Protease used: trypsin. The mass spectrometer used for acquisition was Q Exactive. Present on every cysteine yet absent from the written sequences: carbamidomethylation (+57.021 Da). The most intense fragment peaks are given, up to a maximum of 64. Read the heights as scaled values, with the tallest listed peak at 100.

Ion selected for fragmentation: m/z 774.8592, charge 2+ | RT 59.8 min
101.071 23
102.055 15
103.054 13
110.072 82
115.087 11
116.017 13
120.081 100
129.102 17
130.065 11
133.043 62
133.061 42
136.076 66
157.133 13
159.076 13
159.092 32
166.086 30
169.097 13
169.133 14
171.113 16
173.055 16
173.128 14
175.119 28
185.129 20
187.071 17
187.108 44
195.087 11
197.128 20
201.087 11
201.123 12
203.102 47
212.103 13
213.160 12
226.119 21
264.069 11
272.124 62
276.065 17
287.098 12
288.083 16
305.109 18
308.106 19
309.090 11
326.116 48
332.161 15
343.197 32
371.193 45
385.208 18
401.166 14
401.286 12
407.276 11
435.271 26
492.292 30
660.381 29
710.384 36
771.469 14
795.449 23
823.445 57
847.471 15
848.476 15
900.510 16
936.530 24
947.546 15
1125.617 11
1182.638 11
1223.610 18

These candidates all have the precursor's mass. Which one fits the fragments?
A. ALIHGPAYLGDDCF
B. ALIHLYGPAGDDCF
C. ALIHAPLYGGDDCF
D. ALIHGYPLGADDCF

ALIHGPAYLGDDCF (A).

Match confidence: 99%
Explained peaks: 110.072 (imm(H)); 120.081 (imm(F)); 133.043 (imm(C(cam))); 136.076 (imm(Y)); 157.133 (a2); 166.086 (y1); 185.129 (b2); 226.119 (int. GPA); 288.083 (int. GDD); 308.106 (y2-H2O); 326.116 (y2); 332.161 (int. PAY); 401.166 (int. LGDD); 407.276 (a4); 435.271 (b4); 492.292 (b5); 660.381 (b7); 795.449 (a8); 823.445 (b8); 936.530 (b9); 1223.610 (b12)